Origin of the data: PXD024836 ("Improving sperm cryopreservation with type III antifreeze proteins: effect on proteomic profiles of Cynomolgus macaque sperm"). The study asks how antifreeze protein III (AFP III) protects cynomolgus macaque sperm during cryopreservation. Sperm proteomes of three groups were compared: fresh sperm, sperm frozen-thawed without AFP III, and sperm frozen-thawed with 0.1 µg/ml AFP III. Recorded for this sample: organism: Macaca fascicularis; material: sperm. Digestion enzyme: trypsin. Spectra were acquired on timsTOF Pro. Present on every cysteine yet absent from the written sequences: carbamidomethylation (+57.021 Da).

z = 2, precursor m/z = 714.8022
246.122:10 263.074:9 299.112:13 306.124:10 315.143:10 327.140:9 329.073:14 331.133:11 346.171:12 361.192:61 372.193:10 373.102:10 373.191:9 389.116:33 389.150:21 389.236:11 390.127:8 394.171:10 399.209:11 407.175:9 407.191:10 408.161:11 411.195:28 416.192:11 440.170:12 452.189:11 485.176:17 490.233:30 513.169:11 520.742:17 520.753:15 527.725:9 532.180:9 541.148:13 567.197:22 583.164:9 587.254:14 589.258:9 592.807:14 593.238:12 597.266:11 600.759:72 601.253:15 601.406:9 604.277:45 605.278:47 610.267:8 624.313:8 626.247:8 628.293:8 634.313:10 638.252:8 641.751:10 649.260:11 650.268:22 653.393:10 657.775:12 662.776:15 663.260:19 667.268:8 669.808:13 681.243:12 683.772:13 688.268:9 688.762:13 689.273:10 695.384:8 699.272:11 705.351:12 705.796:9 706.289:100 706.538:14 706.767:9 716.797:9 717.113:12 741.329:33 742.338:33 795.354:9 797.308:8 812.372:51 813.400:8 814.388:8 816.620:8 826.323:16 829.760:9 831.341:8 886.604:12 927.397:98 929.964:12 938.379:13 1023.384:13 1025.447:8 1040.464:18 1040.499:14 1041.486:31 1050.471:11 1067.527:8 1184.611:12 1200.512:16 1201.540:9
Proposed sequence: NNCLDAHNEWR
Match probability: 0.99
Modifications: only the fixed ones; Elemental formula: C58H85N21O20S; Precursor mass error: -7.1 ppm; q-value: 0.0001; Measured neutral mass: 1427.590 Da
Fragment assignments:
361.192 y(2)
490.233 y(3)
604.277 y(4)
741.329 y(5)
812.372 y(6)
927.397 y(7)
1040.499 y(8)
520.753 y(8)^2
1200.512 y(9)
600.759 y(9)^2
657.775 y(10)^2
389.116 b(3)
688.268 b(6)
587.254 y(4)-NH3
795.354 y(6)-NH3
649.260 y(10)-NH3^2
485.176 b(4)-NH3
705.796 precursor-H2O^2
706.289 precursor-NH3^2